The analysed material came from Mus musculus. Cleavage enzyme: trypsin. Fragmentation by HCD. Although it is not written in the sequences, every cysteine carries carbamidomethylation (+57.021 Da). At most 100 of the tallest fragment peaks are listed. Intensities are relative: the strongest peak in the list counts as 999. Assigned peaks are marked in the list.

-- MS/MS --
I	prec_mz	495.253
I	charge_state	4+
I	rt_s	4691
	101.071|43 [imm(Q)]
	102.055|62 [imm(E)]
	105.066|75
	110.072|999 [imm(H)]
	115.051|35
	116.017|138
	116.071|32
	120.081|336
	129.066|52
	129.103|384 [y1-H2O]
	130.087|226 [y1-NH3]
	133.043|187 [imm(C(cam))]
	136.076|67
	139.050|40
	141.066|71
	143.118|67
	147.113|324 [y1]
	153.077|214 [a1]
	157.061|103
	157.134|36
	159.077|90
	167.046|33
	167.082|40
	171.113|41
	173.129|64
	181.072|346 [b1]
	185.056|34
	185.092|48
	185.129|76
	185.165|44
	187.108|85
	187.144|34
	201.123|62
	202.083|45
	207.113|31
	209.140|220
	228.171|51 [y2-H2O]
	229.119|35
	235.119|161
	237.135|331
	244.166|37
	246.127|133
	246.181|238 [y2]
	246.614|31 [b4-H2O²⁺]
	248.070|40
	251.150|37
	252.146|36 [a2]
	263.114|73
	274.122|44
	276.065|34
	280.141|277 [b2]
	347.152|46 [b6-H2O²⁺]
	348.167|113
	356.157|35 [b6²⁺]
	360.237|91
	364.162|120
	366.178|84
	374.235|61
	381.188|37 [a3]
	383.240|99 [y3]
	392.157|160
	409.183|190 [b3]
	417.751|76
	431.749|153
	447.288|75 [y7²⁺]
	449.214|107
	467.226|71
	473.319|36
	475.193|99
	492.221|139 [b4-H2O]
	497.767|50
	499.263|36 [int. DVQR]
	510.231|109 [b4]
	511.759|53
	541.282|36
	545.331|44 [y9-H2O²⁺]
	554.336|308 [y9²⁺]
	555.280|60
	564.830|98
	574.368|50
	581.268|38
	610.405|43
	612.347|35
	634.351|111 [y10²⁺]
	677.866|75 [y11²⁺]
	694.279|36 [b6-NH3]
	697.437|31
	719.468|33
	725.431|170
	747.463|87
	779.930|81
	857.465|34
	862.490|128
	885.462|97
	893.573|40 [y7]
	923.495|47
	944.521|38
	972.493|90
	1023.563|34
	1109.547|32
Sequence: (+43.01)-HVETNSCDVQRLLHVK
Match confidence: probable, 85%
PTMs: carbamylation on the N-terminus
Monoisotopic mass: 1976.9850 Da
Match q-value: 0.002
Protein: Villin-1 (Vil1, Q62468)
Position in protein: 128-143
Neutral mass: 1976.983 Da
Order not fixed by the main ion series: D8-V9, Q10-L13